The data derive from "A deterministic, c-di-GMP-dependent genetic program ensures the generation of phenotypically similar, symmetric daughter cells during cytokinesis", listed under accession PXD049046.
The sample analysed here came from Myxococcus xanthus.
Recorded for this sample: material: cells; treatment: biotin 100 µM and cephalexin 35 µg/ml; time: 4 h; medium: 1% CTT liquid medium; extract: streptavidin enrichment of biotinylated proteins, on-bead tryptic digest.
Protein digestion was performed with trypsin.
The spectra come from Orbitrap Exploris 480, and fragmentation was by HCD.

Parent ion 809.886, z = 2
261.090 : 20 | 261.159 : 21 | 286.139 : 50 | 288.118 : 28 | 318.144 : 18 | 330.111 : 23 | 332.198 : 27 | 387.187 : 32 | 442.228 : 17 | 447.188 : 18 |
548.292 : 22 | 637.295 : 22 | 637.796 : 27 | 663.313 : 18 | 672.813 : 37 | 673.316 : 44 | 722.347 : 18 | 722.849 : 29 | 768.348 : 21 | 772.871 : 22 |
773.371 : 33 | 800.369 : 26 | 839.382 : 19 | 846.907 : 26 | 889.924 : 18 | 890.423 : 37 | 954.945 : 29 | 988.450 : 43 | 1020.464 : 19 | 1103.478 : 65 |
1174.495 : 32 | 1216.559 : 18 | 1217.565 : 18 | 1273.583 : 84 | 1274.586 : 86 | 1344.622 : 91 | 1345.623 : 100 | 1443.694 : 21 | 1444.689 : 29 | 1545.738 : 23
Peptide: LFALGDYAGAAAC(cam)YR
How sure: fairly high, 90%
Other contenders: none
Mods: carbamidomethylation on C13; Formula: C73H107N19O21S; Calculated mass: 1617.7610 Da; Intensity explained: 9%; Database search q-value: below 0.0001; Observed mass: 1617.757 Da; Order not shown by the fragments: L1-F2, G5-Y7, G9-R15
Fragment matches: 768.348: y7, 839.382: y8, 1174.495: y11, 261.159: b2, 332.198: b3
Apparently also in the isolation window: VADTMESFTVAGIDSTHDEMLR, 3+, precursor 809.04. Ions: 286.139: b3, 387.187: b4, 663.313: y5, 800.369: y6, 988.450: y8, 1103.478: y9, 1216.559: y10, 1273.583: y11, 1344.622: y12, 1443.694: y13